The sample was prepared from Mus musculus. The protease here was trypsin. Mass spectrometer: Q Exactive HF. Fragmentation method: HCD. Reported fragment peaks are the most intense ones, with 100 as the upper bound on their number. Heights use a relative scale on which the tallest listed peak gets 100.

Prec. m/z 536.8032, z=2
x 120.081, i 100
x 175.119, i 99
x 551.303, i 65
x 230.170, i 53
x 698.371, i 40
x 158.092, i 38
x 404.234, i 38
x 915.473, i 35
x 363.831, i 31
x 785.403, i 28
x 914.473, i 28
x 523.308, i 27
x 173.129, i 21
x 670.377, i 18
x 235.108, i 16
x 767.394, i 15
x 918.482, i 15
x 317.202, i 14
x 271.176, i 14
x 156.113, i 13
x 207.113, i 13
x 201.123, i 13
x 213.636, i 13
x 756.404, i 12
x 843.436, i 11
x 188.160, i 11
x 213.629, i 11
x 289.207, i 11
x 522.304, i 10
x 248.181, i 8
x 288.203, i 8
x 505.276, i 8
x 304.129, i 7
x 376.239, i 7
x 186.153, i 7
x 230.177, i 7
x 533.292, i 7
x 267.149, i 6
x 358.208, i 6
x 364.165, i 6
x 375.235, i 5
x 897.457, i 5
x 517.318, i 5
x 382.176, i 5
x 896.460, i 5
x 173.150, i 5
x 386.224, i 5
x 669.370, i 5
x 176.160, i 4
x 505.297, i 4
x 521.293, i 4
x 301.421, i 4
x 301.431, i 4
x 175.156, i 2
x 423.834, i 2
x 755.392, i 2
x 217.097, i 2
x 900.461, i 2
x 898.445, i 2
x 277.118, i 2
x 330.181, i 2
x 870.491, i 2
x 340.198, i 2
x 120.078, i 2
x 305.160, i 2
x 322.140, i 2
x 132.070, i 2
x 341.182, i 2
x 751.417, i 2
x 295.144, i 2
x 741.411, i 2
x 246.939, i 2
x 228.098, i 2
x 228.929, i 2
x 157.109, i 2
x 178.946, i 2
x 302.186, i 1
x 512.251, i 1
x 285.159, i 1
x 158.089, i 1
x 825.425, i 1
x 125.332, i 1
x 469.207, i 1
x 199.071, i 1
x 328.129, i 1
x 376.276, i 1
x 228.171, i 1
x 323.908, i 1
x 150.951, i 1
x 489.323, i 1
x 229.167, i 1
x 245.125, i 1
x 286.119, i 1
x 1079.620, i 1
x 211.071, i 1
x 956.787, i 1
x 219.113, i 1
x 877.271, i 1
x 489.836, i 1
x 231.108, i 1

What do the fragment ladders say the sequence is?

The 2+ precursor at m/z 536.8032 corresponds to a neutral mass of 1071.592 Da.

y series, reading in from the C-terminus, initial value water plus a proton (19.018):
y1 175.119: +156.101 = R
y2 288.203: +113.084 = L/I
y3 375.235: +87.032 = S
y4 522.304: +147.069 = F
y5 669.370: +147.066 = F
y6 756.404: +87.034 = S
Difference between MH+ and the last y ion: 316.20 = S with the terminal +229.16

b ladder (N-terminus first), start = proton (1.007):
b1 317.202: +316.195 = S with the terminal +229.16
b2 404.234: +87.032 = S
b3 551.303: +147.069 = F
b4 698.371: +147.068 = F
b5 785.403: +87.032 = S
Whole peptide (MH+, less water) minus the last b ion: 269.19 = perhaps L/I + R (order unknown)

So the match is [+229.1629]-SSFFSLR, and its mass works out to 1071.592 Da. The mass differences alone cannot distinguish L from I.

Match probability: 99%
Ion assignments:
120.081 → imm(F)
157.109 → y1-H2O
158.092 → y1-NH3
173.129 → int. SL-CO
175.119 → y1
201.123 → int. SL
207.113 → int. SF-CO
217.097 → int. SF-H2O
230.170 → tag ion
235.108 → int. SF
267.149 → int. FF-CO
271.176 → y2-NH3
288.203 → y2
289.207 → a1
295.144 → int. FF
317.202 → b1
358.208 → y3-NH3
364.165 → int. SFF-H2O
375.235 → y3
376.239 → a2
382.176 → int. SFF
386.224 → b2-H2O
404.234 → b2
469.207 → int. SFFS
505.276 → y4-NH3
522.304 → y4
523.308 → a3
533.292 → b3-H2O
551.303 → b3
669.370 → y5
670.377 → a4
698.371 → b4
756.404 → y6
767.394 → b5-H2O
785.403 → b5